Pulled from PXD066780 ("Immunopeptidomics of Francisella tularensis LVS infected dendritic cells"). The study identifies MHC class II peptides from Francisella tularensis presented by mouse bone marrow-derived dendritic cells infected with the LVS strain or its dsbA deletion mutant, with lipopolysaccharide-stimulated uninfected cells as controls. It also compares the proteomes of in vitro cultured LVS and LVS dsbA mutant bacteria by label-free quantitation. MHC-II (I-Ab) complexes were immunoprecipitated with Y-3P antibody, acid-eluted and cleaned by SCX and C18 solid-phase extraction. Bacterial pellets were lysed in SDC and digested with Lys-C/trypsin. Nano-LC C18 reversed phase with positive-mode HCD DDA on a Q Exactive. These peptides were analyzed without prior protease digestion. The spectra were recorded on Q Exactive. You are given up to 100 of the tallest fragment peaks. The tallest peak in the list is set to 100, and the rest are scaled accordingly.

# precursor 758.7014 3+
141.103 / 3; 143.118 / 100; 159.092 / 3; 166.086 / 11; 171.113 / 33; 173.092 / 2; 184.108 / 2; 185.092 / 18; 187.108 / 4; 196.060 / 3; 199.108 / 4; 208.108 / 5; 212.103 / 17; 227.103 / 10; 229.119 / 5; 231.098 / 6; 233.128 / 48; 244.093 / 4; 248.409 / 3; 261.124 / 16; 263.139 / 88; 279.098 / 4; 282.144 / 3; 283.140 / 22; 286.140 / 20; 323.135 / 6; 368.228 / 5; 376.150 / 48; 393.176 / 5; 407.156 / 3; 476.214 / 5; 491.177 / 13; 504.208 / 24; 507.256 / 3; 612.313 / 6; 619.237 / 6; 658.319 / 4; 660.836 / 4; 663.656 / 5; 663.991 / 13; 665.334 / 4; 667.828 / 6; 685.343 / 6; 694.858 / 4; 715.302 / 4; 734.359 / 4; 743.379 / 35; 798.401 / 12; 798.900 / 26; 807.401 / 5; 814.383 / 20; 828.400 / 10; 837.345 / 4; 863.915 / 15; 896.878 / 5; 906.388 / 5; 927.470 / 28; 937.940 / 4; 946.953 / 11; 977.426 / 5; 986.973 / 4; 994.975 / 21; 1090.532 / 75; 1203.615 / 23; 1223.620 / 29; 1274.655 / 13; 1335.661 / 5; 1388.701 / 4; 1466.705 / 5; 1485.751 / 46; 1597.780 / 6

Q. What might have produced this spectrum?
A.
- GIDPYDQPNAIYIERHEPF, 0.99

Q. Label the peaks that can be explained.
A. 143.118 a(2)+; 166.086 y(1)+; 171.113 b(2)+; 184.108 int. PN-CO; 199.108 int. EP-CO; 212.103 int. PN; 227.103 int. EP; 229.119 int. ID; 233.128 int. PY-CO; 244.093 int. DQ; 261.124 int. PY; 263.139 y(2)+; 279.098 int. YD; 283.140 int. PNA; 286.140 b(3)+; 376.150 int. DPY; 407.156 int. YDQ; 491.177 int. DPYD; 504.208 int. PYDQ; 663.656 y(16)+++; 685.343 y(5)+; 694.858 y(11)++; 715.302 int. PYDQPN; 743.379 y(12)++; 798.401 y(13)-H2O++; 798.900 y(13)-NH3++; 807.401 y(13)++; 814.383 y(6)+; 927.470 y(7)+; 937.940 y(15)-NH3++; 994.975 y(16)++; 1090.532 y(8)+; 1203.615 y(9)+; 1274.655 y(10)+; 1388.701 y(11)+; 1485.751 y(12)+